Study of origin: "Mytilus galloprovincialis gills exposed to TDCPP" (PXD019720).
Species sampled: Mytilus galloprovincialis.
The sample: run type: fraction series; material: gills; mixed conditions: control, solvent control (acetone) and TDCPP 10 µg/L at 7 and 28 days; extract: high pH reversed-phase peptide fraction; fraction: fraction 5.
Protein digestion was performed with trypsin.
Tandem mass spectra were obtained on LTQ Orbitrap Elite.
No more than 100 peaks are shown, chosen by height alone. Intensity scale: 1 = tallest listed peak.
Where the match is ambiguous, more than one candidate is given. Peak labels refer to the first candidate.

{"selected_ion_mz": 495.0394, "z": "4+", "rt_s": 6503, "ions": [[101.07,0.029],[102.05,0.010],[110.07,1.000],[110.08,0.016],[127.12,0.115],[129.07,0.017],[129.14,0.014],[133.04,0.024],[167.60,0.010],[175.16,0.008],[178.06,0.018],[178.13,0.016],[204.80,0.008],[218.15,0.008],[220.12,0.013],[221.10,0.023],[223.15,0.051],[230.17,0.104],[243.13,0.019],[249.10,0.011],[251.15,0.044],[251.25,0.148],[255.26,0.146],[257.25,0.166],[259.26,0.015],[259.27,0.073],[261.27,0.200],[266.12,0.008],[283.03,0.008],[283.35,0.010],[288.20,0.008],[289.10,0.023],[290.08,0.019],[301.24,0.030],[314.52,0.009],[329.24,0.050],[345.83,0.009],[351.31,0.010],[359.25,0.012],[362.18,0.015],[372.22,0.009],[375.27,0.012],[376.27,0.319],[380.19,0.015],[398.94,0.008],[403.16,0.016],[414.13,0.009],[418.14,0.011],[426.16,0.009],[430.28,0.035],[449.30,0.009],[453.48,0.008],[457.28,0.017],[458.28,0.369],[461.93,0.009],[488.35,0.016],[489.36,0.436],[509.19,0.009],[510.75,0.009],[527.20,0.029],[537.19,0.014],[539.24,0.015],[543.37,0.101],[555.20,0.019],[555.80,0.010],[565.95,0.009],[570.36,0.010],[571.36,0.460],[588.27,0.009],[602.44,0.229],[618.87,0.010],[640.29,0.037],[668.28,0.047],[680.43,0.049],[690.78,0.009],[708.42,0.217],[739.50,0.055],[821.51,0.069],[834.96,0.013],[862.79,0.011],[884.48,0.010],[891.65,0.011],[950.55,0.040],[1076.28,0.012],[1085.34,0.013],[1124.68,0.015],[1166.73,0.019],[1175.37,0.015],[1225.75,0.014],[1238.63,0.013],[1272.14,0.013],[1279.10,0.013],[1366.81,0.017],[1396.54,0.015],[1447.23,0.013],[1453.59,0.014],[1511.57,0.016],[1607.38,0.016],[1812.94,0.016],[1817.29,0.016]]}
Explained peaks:
376.27 y1 +K(tmt)
489.36 y2 +I
602.44 y3 +L
739.50 y4 +H
329.24 b1 +(tmt)-V
458.28 b2 +E
571.36 b3 +L
708.42 b4 +H
821.51 b5 +I
950.55 b6 +E
555.80 b7++ +C(cam)
1238.63 b8 +Q
359.25 y1-NH3
301.24 a1
430.28 a2
543.37 a3
680.43 a4
223.15 int. LH-CO
243.13 int. EL
251.15 int. LH
266.12 int. QH
289.10 int. C(cam)Q
290.08 int. EC(cam)
362.18 int. ELH-H2O
380.19 int. ELH
403.16 int. IEC(cam)
418.14 int. EC(cam)Q
426.16 int. C(cam)QH
539.24 int. C(cam)QHL
555.20 int. EC(cam)QH
101.07 imm Q
102.05 imm E
110.07 imm H
133.04 imm C(cam)
230.17 intact tag
127.12 reporter
129.14 reporter
Best hit: (tmt)-VELHIEC(cam)QHLIK(tmt), 99%
Mods: a TMT 6/10/11-plex tag on the N-terminus, carbamidomethylation on C7 and a TMT 6/10/11-plex tag on K12
Monoisotopic mass: 1976.1283 Da
Precursor error: +0.1 ppm
Explained intensity: 73%
From protein: Copine-3 (MGAL_10B054994, A0A8B6HA48)
Species: Mytilus galloprovincialis
Residues whose order the peaks leave open: none